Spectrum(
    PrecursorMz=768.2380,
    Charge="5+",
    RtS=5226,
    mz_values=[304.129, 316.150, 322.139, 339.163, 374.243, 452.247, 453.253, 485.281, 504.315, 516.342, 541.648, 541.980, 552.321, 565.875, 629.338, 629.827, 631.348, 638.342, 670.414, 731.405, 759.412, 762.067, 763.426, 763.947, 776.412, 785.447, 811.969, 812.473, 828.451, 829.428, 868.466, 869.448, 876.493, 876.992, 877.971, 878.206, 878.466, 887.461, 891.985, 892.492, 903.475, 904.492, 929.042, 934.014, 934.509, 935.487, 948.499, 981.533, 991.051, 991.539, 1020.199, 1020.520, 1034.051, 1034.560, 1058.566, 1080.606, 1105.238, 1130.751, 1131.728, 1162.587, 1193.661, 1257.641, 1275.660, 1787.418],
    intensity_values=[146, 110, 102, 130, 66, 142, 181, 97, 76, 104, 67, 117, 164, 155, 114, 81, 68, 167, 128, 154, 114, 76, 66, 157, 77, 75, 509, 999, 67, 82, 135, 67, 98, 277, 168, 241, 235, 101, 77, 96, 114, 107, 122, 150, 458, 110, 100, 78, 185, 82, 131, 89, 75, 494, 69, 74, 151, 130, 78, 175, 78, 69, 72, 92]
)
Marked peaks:
731.41  y7
868.47  y8 +H
981.53  y9 +I
1080.61  y10 +V
485.28  y13 3+ +FII
552.32  y15 3+ +SN
891.99  y16 2+ +Q
516.34  b10 2+
1130.75  b11 +V
565.88  b11 2+
670.41  b13-NH3 2+
892.49  y16 2+ M+1
Top candidate: GVKRPIVPALVPESLQEQIQSNFIIVIHPGSTTLR (prob. 0.90)
Elemental formula: C174H290N48O49
Calculated mass: 3836.1676 Da
Precursor error: -3.6 ppm
Explained intensity: 15%
Bond coverage: 9 of 34
Taxon: Homo sapiens

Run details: Material from Homo sapiens was analysed. Experimental condition: strain: HEK293; material: cell lysate; extract: GFP-Trap affinity pull-down. The digest was prepared with trypsin. Tandem mass spectra were obtained on Q Exactive HF-X by means of HCD fragmentation.